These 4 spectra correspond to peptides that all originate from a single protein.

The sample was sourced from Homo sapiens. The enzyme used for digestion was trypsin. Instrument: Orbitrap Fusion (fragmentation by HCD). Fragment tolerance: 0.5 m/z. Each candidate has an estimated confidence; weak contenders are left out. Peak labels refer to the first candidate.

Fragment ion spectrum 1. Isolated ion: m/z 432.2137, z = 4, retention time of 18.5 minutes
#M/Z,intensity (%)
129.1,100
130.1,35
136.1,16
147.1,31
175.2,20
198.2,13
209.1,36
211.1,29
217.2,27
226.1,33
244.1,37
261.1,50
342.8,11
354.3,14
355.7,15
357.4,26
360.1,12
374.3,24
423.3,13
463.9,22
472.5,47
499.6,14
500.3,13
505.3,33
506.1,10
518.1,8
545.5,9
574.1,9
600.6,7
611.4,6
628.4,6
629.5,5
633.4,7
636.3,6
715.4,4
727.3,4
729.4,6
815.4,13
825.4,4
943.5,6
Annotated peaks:
y1-H2O: 129.1
y1: 147.1
b2-NH3: 226.1
y2-NH3: 244.1
y2: 261.1
b3-NH3: 354.3
y3: 374.3
b8++: 472.5
y4: 505.3
y4 isotope: 506.1
b5: 628.4
y5: 636.3
b8: 943.5
Candidate sequences: {"KNKEQLSDM[+15.9949]MMINK": 0.90, "KNKEQLSDMM[+15.9949]MINK": 0.10}
Positional isomers that this scan does not fully resolve.

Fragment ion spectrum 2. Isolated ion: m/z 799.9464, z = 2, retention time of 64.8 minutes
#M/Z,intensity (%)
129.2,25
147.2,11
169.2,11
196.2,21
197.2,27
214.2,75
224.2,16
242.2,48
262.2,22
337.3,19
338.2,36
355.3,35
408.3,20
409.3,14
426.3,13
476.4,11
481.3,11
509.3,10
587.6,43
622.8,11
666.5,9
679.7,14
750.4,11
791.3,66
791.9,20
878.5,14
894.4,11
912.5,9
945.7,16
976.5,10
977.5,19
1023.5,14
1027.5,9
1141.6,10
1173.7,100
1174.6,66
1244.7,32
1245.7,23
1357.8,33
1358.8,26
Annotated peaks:
y1-H2O: 129.2
y1: 147.2
a2: 214.2
b2-H2O: 224.2
b2: 242.2
y2: 262.2
b3-H2O: 337.3
b3-NH3: 338.2
b3: 355.3
b4-H2O: 408.3
b4: 426.3
y10++: 587.6
y11++: 622.8
y12++: 679.7
y6: 750.4
precursor-H2O++: 791.3
precursor-NH3++: 791.9
y7: 878.5
y8: 977.5
y10: 1173.7
y10 isotope: 1174.6
y11: 1244.7
y11 isotope: 1245.7
y12: 1357.8
y12 isotope: 1358.8
Candidate sequences: {"QILAPVVKEIMDDK": 0.99}

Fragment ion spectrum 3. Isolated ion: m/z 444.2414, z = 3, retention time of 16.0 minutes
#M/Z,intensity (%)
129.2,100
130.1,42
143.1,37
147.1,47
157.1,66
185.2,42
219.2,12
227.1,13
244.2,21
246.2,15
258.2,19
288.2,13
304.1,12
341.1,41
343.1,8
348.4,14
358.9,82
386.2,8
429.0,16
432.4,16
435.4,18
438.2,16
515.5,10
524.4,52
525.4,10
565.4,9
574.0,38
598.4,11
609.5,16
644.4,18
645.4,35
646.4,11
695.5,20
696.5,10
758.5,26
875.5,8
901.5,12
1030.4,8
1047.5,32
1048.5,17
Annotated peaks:
y1-H2O: 129.2
y1: 147.1
a2: 157.1
b2: 185.2
y2: 246.2
b7++: 343.1
b8++: 386.2
y3: 432.4
y9-H2O++: 515.5
y9++: 524.4
y10++: 574.0
y11++: 609.5
y7: 875.5
y9: 1047.5
y9 isotope: 1048.5
Candidate sequences: {"LAVGDNNSKWVK": 0.99}

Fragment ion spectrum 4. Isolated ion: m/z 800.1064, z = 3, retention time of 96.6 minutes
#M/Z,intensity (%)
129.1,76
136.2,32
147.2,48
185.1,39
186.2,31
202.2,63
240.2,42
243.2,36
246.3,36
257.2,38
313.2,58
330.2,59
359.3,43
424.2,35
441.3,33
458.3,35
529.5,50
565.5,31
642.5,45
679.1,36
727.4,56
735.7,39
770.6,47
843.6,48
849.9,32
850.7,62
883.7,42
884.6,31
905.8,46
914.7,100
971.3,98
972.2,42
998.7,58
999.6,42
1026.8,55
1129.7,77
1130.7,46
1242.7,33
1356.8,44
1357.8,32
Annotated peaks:
y1-H2O: 129.1
y1: 147.2
b2: 202.2
y2: 246.3
b3: 330.2
y3: 359.3
b4: 458.3
y5: 529.5
y10++: 565.5
y6: 642.5
y12++: 679.1
y13++: 735.7
y7: 770.6
y15++: 849.9
y8: 883.7
y16++: 914.7
y17++: 971.3
y9: 998.7
y9 isotope: 999.6
y10: 1129.7
y10 isotope: 1130.7
y11: 1242.7
y12: 1356.8
y12 isotope: 1357.8
Candidate sequences: {"SNQQLENDLNLMDIKIGLLVK": 0.99}

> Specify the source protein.
Ras GTPase-activating-like protein IQGAP1 (IQGAP1, P46940).